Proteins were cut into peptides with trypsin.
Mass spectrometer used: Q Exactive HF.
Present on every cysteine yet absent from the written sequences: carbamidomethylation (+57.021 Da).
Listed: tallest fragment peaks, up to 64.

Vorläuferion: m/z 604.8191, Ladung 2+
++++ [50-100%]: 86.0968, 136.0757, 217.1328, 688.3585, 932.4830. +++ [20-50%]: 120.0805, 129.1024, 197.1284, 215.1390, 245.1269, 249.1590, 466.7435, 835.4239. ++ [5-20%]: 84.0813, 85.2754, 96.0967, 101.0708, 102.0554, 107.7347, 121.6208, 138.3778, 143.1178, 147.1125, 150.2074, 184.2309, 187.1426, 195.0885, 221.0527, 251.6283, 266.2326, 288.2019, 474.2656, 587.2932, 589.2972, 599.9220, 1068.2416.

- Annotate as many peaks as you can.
  86.0968 (immonium L/I), 136.0757 (immonium Y), 688.3585 (y6), 217.1328 (PF-CO internal), 932.4830 (y8), 120.0805 (immonium F), 249.1590 (a2), 835.4239 (y7), 245.1269 (PF internal), 466.7435 (y8(2+)), 474.2656 (y4), 288.2019 (y2), 589.2972 (y5), 102.0554 (immonium E)

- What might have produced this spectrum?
  LYPFVDGEIR [almost certain]

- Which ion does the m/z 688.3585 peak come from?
  The identity of the m/z 688.3585 peak is y6: the last 6 residues (VDGEIR), charge 1+.